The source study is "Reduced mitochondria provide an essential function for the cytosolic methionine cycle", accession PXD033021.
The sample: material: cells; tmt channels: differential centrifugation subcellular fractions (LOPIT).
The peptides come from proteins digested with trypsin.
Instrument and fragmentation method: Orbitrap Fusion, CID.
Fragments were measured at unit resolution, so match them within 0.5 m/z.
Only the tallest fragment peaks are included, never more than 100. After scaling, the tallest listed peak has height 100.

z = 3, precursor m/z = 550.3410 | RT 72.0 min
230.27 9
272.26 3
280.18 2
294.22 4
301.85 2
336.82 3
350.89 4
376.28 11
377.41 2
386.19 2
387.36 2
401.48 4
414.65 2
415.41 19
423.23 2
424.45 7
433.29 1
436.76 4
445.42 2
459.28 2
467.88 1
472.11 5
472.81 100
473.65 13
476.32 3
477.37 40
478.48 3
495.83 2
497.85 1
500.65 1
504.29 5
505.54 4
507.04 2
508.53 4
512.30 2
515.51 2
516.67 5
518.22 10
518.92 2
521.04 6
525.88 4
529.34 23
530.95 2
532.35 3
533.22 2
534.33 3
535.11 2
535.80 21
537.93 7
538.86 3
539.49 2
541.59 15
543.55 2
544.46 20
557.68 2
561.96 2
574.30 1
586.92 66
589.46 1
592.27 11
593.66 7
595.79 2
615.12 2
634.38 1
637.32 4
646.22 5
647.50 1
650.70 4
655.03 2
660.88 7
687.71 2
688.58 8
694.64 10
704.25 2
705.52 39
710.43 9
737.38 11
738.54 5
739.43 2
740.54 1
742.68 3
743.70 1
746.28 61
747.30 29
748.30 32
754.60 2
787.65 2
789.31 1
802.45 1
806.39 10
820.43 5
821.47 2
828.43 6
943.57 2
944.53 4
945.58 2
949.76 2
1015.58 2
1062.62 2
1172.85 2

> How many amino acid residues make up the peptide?
Residues: 8.

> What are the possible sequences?
[TMT6plex]-K[TMT6plex]LEDIDTK[TMT6plex] (99%)

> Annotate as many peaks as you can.
ion	m/z
y1 +K[TMT6plex]	376.28
y2 +T	477.37
y3 +D	592.27
y4 +I	705.52
y5 +D	820.43
b2++ +[TMT6plex]-K[TMT6plex]L	350.89
b3++ +E	415.41
b4 +D	944.53
b4++	472.81
b5++ +I	529.34
b6++ +D	586.92
p-H2O+++	544.46
y1 isotope	377.41
y2 isotope	478.48
y5 isotope	821.47
b4 isotope	945.58